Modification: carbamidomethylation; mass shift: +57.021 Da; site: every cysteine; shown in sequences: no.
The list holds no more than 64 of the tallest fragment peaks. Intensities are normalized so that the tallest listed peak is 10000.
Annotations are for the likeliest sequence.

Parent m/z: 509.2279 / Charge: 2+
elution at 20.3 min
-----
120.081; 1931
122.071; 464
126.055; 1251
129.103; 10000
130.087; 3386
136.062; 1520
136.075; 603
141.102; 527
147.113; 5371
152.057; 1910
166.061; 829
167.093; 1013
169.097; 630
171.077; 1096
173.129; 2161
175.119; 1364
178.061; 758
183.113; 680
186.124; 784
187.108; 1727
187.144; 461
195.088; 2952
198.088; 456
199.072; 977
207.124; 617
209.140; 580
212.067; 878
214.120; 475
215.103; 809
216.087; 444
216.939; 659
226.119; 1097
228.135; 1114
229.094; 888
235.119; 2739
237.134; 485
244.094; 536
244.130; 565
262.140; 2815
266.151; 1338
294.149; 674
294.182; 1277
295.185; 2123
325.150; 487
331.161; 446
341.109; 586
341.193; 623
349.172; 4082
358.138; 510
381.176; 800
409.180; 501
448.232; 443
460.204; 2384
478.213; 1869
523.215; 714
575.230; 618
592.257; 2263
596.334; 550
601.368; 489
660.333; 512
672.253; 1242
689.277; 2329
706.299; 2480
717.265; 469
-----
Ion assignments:
y_1 +K 147.113
y_2 +D 262.140
y_3 +S 349.172
y_4 +E 478.213
y_5 +N 592.257
y_6 +N 706.299
b_2 +(pyro)-QS 199.072
y_1-H2O 129.103
y_1-NH3 130.087
y_2-H2O 244.130
y_3-H2O 331.161
y_4-H2O 460.204
y_5-NH3 575.230
y_6-NH3 689.277
b_5-NH3 523.215
a_2 171.077
internal NNE 358.138
Suggested sequence: (pyro)-QSLNNESDK - very high
PTMs: cyclisation to pyroglutamate on the N-terminus; Calculated mass: 1016.4411 Da; Share of listed intensity explained: 48%; Species: Proteus mirabilis; Neutral mass: 1016.441 Da; Order not fixed by the main ion series: Q1-S2

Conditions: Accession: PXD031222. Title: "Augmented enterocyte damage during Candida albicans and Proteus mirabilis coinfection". Species in the dataset: Candida albicans and Proteus mirabilis HI4320. Protease: trypsin. Instrument for these spectra: Q Exactive HF.